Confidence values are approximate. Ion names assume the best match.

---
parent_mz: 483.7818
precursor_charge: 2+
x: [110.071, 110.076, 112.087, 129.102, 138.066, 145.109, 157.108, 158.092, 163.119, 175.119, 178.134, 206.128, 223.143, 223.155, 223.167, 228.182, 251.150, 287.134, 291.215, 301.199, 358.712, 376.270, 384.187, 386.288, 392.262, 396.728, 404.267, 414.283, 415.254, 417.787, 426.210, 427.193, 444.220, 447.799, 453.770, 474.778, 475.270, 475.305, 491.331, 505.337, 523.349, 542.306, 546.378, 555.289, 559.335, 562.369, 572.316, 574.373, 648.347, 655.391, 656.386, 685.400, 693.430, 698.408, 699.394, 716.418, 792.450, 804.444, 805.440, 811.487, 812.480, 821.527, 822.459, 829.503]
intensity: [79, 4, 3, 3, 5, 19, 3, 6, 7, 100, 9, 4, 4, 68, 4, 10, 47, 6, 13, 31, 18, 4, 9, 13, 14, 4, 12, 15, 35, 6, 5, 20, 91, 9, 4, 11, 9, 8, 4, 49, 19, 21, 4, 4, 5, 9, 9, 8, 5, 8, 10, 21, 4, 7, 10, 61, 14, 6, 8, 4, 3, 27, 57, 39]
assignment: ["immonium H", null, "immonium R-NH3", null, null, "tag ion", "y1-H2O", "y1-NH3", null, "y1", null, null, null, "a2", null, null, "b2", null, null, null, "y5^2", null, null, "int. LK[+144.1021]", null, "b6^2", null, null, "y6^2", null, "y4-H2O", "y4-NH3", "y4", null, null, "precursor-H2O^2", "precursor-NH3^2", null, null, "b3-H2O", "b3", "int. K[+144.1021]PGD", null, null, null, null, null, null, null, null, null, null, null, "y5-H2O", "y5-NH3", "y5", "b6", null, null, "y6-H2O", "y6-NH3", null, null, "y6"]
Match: HLK[+144.1021]PGDR, probability 90%
Elemental formula: C39[13C]3H71N14[15N]O11
Mass error: -3.9 ppm
Backbone bonds with an ion: 4 of 6
From protein: Sorbitol dehydrogenase (Sord, Q64442)
Residues the ladder does not order: P4-D6

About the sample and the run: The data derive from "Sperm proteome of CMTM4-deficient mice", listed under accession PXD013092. Species sampled: Mus musculus. Proteolysis was carried out with trypsin. MS instrument: Q Exactive.